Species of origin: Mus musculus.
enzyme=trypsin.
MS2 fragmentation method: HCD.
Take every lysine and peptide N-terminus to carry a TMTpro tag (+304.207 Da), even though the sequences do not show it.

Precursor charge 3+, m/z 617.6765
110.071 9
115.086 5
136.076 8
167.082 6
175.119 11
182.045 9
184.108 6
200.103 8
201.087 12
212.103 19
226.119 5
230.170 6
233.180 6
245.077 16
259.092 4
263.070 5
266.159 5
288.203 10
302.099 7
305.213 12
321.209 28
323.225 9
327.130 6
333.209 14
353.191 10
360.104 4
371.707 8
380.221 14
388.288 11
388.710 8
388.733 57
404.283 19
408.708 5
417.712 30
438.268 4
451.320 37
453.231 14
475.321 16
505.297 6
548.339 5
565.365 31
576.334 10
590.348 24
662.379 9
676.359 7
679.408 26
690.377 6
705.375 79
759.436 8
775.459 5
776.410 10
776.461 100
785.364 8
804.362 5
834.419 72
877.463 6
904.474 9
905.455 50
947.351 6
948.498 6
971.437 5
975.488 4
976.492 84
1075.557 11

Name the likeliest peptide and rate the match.
VADDEAAVPNNK (99%)

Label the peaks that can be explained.
451.32 = y1, 565.37 = y2, 679.41 = y3, 776.46 = y4, 388.73 = y4++, 438.27 = y5++, 404.28 = b1, 475.32 = b2, 590.35 = b3, 705.38 = b4, 834.42 = b5, 905.46 = b6, 976.49 = b7, 1075.56 = b8, 548.34 = y2-NH3, 662.38 = y3-NH3, 759.44 = y4-NH3, 380.22 = y4-NH3++, 877.46 = a6, 948.50 = a7, 184.11 = int PN-CO, 201.09 = int EA, 212.10 = int PN, 245.08 = int DE, 302.10 = int ADD, 360.10 = int DDE, 305.21 = intact tag

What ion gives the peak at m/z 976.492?
That's b7 at m/z 976.492, in other words the first 7 residues (VADDEAA), charge 1+.

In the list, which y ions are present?
y1, y2, y3, y4 and y5.